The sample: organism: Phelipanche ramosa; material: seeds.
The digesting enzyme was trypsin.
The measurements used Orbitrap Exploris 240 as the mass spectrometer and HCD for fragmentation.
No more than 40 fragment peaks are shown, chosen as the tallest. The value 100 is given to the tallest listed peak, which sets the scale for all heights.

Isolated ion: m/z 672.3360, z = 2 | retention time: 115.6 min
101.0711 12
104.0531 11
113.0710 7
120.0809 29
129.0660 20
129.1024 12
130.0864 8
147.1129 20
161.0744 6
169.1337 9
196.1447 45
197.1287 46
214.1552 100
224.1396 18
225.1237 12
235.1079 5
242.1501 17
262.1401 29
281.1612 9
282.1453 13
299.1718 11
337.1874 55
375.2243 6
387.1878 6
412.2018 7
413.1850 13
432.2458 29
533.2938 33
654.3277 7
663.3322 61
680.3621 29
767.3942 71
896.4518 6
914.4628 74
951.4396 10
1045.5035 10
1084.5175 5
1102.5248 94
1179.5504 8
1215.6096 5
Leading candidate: QIGMFSFTGLN[+0.9840]K
How sure: 99%
PTMs: deamidation on N11
Formula: C61H94N14O18S
Calculated monoisotopic mass: 1342.6591 Da
Error: -1.2 ppm
Bond coverage: 11 of 11
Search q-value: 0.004
Neutral mass: 1342.657 Da
Order not fixed by the main ion series: none
Fragment annotation: 101.0711 is a1 | 104.0531 is imm. M | 120.0809 is imm. F | 129.1024 is y1-H2O | 130.0864 is y1-NH3 | 147.1129 is y1 | 214.1552 is a2 | 224.1396 is b2-H2O | 225.1237 is b2-NH3 | 235.1079 is internal FS | 242.1501 is b2 | 262.1401 is y2 | 281.1612 is b3-H2O | 282.1453 is b3-NH3 | 299.1718 is b3 | 375.2243 is y3 | 387.1878 is internal TGLN[+0.9840] | 412.2018 is b4-H2O | 413.1850 is b4-NH3 | 432.2458 is y4 | 533.2938 is y5 | 663.3322 is precursor-H2O(2+) | 680.3621 is y6 | 767.3942 is y7 | 896.4518 is y8-H2O | 914.4628 is y8 | 951.4396 is b9-H2O | 1045.5035 is y9 | 1084.5175 is y10-H2O | 1102.5248 is y10 | 1179.5504 is b11-H2O | 1215.6096 is y11